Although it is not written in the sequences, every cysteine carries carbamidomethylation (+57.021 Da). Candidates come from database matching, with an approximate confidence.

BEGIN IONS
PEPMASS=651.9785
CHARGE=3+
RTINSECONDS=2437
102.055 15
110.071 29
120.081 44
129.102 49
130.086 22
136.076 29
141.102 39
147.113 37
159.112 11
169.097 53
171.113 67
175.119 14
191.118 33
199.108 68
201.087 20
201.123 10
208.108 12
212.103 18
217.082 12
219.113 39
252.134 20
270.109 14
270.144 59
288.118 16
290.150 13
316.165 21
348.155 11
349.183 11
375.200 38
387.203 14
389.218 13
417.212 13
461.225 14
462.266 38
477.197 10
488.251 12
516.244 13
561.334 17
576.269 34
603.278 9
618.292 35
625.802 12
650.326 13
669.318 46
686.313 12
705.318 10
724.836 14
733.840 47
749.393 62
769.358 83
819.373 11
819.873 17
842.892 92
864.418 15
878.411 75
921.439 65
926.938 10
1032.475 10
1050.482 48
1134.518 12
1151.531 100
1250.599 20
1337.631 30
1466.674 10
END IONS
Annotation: 147.11 (y1); 650.33 (y4); 749.39 (y5); 375.20 (y5^2); 864.42 (y6); 921.44 (y7); 461.23 (y7^2); 1050.48 (y8); 1151.53 (y9); 576.27 (y9^2); 1250.60 (y10); 625.80 (y10^2); 1337.63 (y11); 669.32 (y11^2); 1466.67 (y12); 733.84 (y12^2); 769.36 (y13^2); 842.89 (y14^2); 878.41 (y15^2); 926.94 (y16^2); 618.29 (y16^3); 199.11 (b2); 270.14 (b3); 417.21 (b4); 488.25 (b5); 129.10 (y1-H2O); 130.09 (y1-NH3); 477.20 (y3-NH3); 1032.48 (y8-H2O); 724.84 (y12-H2O^2); 252.13 (b3-H2O); 686.31 (b7-H2O); 171.11 (a2); 389.22 (a4); 141.10 (int PA-CO); 169.10 (int PA); 191.12 (int AF-CO); 201.09 (int AE); 201.12 (int VT); 217.08 (int ES); 219.11 (int AF); 270.11 (int AES-H2O); 288.12 (int AES); 290.15 (int AFA); 316.17 (int PAF); 348.16 (int FAE); 387.20 (int PAFA); 516.24 (int PAFAE); 603.28 (int PAFAES); 102.06 (immonium E); 120.08 (immonium F)
Sequence: TPAFAESVTEGDVRW[Dioxidation]EK
Estimated confidence: very likely, 85%
Competing matches: something unlisted, long shot, 15%
Chemical formula: C85H128N22O31; Mass error: +1.1 ppm; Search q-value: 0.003; Protein: Dihydrolipoyllysine-residue succinyltransferase component of 2-oxoglutarate dehydrogenase complex, mitochondrial (DLST, P36957); Position in protein: 75-91

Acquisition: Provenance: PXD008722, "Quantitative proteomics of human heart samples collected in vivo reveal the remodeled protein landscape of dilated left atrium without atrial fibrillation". Sample organism: Homo sapiens. The sample: material: right atrium biopsy; clinical group: mitral valve regurgitation; fraction: 4. Digest: trypsin. Mass spectrometer Q Exactive, fragmentation HCD.